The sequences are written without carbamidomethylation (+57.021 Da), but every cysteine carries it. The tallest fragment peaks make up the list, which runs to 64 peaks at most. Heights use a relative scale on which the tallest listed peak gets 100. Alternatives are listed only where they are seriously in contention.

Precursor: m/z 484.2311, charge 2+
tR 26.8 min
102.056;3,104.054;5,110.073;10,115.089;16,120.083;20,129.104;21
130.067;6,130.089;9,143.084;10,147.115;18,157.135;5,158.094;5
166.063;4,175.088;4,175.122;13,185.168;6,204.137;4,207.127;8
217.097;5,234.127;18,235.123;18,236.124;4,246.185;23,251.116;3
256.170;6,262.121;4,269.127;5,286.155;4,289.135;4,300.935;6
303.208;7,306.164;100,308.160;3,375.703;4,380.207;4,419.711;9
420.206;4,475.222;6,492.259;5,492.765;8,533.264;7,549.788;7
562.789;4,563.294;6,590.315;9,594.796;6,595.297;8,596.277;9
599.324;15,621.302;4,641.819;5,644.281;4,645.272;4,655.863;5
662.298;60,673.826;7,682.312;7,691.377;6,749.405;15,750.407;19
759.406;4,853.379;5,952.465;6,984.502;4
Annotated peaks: y1 (175.122), y2 (306.164), y5 (682.312), y6++ (419.711), b2 (286.155), b5 (662.298), y1-NH3 (158.094), y2-NH3 (289.135), b2-NH3 (269.127), b5-NH3 (645.272), a1 (102.056), precursor-H2O++ (475.222), M immonium (104.054), F immonium (120.083)
Putative peptide: ERFNDMR (strong)
Theoretical neutral mass: 966.4341 Da
Error: +13.9 ppm
Measured neutral mass: 966.448 Da
Order taken from the database: F3-D5

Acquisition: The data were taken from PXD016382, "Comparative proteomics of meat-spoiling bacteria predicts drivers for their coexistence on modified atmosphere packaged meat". The sample: material: bacterial cells; medium: meat simulation medium; time: exponential growth phase. Peptides were generated by digestion with trypsin. The instrument in this experiment was Q Exactive HF-X; ions were fragmented by HCD.